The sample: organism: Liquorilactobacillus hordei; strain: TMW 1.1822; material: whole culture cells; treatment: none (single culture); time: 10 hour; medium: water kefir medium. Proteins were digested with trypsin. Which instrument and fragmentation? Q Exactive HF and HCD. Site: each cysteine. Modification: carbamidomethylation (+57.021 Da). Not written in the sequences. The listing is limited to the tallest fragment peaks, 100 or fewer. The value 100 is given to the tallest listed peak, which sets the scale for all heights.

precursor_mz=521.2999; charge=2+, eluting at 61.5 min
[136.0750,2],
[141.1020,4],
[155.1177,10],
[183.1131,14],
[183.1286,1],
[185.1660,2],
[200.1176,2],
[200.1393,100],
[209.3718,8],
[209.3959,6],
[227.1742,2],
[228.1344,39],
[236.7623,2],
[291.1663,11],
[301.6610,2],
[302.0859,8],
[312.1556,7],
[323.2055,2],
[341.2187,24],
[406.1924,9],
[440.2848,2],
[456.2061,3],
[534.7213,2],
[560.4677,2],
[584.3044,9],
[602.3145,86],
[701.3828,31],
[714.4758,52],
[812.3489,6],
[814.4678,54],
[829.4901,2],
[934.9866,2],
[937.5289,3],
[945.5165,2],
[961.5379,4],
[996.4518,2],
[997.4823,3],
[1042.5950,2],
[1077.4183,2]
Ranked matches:
#1 NILVPVDGSK [near certain]
Chemical formula: C46H80N12O15 | Calculated monoisotopic mass: 1040.5866 Da | Backbone bonds with an ion: 5 of 9 | Protein: Universal stress protein (BSQ49_04600, A0A3S6QNS9) | Measured neutral mass: 1040.585 Da
Peak annotations:
291.1663	y3
406.1924	y4
602.3145	y6
301.6610	y6(2+)
701.3828	y7
814.4678	y8
228.1344	b2
341.2187	b3
440.2848	b4
584.3044	y6-18
323.2055	b3-18
200.1393	a2
227.1742	int. IL
312.1556	int. PVD
456.2061	int. PVDGS